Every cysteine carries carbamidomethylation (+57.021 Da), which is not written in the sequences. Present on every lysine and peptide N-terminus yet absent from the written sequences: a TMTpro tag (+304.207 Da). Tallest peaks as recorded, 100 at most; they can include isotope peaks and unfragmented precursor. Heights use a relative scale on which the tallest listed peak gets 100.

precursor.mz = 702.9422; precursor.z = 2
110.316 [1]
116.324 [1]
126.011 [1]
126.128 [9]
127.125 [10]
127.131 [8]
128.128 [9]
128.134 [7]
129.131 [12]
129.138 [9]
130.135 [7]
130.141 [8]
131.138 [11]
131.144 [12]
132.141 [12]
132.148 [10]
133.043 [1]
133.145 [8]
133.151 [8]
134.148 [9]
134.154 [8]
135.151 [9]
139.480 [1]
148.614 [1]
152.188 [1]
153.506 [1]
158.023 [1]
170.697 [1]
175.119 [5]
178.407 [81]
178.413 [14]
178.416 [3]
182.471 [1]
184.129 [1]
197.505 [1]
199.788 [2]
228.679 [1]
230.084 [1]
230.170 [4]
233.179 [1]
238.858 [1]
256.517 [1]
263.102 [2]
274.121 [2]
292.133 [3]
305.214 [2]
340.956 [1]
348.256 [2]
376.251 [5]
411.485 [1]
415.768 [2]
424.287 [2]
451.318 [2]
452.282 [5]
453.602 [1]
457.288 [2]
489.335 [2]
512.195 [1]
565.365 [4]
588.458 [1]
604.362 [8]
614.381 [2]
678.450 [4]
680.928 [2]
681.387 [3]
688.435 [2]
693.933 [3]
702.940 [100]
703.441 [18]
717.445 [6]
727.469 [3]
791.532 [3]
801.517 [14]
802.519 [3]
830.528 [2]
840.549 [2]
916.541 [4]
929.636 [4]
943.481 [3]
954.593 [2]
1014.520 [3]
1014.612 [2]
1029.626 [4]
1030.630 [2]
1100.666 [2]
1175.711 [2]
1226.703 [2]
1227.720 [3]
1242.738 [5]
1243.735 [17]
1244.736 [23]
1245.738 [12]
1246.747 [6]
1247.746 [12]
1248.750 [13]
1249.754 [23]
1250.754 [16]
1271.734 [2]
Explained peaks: y1 at 175.12; y6 at 688.44; y7 at 801.52; y8 at 916.54; y9 at 1029.63; b1 at 376.25; b2 at 489.34; b3 at 604.36; b4 at 717.45; b5 at 830.53; b7-H2O at 1014.61; a1 at 348.26; p-H2O^2 at 693.93; p^2 at 702.94; intact tag at 305.21; reporter at 126.13; reporter at 127.13; reporter at 127.13; reporter at 128.13; reporter at 128.13; reporter at 129.13; reporter at 129.14; reporter at 130.14; reporter at 130.14; reporter at 131.14; reporter at 131.14; reporter at 132.14; reporter at 132.15; reporter at 133.15; reporter at 133.15; reporter at 134.15; reporter at 134.15; reporter at 135.15; p^2 M+1 at 703.44; y7 M+1 at 802.52; y9 M+1 at 1030.63
Interpretation: AIDILTTVVR
Posterior probability: 99%
Competing matches: none
Modified residues: only the fixed ones; Share of listed intensity explained: 52%; Bond coverage: 6 of 9; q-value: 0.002; Cleavage: one end was not made by the enzyme

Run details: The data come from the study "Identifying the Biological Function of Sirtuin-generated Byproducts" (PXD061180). Sample origin: Homo sapiens. enzyme=trypsin. Instrument = Orbitrap Fusion Lumos; fragmentation = HCD.